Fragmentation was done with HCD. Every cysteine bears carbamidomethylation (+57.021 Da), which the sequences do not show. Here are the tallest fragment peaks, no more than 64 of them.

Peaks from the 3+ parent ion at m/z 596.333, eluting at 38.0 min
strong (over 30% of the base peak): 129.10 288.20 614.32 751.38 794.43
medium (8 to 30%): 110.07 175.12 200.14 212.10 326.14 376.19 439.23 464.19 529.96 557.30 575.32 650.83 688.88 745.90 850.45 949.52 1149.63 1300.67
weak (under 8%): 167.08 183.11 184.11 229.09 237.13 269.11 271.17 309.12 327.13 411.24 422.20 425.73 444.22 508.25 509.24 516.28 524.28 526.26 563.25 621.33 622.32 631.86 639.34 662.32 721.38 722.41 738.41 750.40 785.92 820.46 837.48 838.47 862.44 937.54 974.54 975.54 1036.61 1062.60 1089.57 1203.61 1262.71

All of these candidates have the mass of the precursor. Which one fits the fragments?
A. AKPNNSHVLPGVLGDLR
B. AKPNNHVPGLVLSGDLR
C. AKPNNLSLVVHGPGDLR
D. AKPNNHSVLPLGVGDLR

AKPNNLSLVVHGPGDLR, candidate C. Totals of matched b and y ions: 10 for A, 11 for B, 23 for C and 11 for D.

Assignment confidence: 99%
Peak labels: y2 = 288.20 | y6 = 614.32 | y7 = 751.38 | y15^2+ = 794.43 | y8 = 850.45 | immonium H = 110.07 | PNN internal = 326.14 | y15^3+ = 529.96 | y5 = 557.30 | y11 = 1149.63 | y7^2+ = 376.19 | b2 = 200.14 | PN internal = 212.10 | y9 = 949.52 | PNNL internal = 439.23 | y14^2+ = 745.90 | y13^2+ = 688.88 | y11^2+ = 575.32 | y1 = 175.12 | y10 = 1062.60 | b8 = 838.47 | PNNLSL internal = 639.34 | b4 = 411.24 | b6-17 = 621.33 | b10 = 1036.61 | y12^2+ = 631.86 | b5-17 = 508.25 | b9 = 937.54 | PNNLS internal = 526.26 | b8-18 = 820.46 | y15-17^2+ = 785.92 | y8^2+ = 425.73 | NN internal = 229.09 | y12 = 1262.71 | b2-17 = 183.11 | b15^2+ = 750.40 | VH internal = 237.13 | PN-28 internal = 184.11 | y2-17 = 271.17 | GPGD internal = 327.13